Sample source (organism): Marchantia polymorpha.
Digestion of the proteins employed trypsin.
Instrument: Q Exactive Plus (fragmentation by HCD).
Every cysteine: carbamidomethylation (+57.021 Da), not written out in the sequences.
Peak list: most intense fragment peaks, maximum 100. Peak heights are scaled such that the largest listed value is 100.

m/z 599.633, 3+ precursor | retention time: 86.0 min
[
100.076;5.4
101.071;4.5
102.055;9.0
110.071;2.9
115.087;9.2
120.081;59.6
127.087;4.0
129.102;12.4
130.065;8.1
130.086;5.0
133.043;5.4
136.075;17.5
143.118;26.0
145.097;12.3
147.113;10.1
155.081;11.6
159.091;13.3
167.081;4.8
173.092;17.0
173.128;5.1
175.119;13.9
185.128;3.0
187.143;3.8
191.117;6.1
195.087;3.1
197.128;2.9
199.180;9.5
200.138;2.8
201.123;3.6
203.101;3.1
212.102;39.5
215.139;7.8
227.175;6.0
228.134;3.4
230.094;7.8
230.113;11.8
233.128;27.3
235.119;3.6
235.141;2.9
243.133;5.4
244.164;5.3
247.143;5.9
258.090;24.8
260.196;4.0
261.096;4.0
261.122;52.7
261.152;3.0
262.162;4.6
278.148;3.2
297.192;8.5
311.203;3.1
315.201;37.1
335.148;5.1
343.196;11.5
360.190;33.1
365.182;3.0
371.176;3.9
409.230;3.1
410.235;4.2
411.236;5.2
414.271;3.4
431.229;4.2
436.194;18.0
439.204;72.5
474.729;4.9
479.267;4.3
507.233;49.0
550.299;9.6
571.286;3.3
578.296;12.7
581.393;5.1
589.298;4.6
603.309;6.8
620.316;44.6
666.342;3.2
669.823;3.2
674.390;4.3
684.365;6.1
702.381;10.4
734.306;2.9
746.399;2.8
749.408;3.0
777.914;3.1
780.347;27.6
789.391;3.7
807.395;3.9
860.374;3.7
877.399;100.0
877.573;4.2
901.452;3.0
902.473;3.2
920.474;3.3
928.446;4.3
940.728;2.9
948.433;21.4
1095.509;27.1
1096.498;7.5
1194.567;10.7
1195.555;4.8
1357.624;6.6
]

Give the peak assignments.
175.119 (y1) | 335.148 (y2) | 436.194 (y3) | 507.233 (y4) | 620.316 (y5) | 780.347 (y6) | 877.399 (y7) | 439.204 (y7++) | 948.433 (y8) | 474.729 (y8++) | 1095.509 (y9) | 1194.567 (y10) | 1357.624 (y11) | 173.092 (b2) | 230.113 (b3) | 343.196 (b4) | 603.309 (b6) | 702.381 (b7) | 920.474 (b9) | 860.374 (y7-NH3) | 155.081 (b2-H2O) | 212.102 (b3-H2O) | 684.365 (b7-H2O) | 902.473 (b9-H2O) | 145.097 (a2) | 315.201 (a4) | 674.390 (a7) | 185.128 (int(IA)) | 230.094 (int(PC-CO)) | 233.128 (int(PY-CO)) | 247.143 (int(VF)) | 258.090 (int(PC)) | 261.122 (int(PY)) | 360.190 (int(PYV)) | 371.176 (int(PCI)) | 431.229 (int(GIPY)) | 578.296 (int(PYVFA)) | 120.081 (imm F) | 133.043 (imm C(cam)) | 136.075 (imm Y)

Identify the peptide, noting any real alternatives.
ATGIPYVFAPCIATCR, probability 0.99

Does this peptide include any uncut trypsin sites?
Missed cleavages: none.

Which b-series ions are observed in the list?
b2, b3, b4, b6, b7 and b9.

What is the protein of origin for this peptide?
beta-glucosidase (Mp_1g11940, A0AAF6AP68), residues 157 to 172 (not unique: other genes encoding it, 1).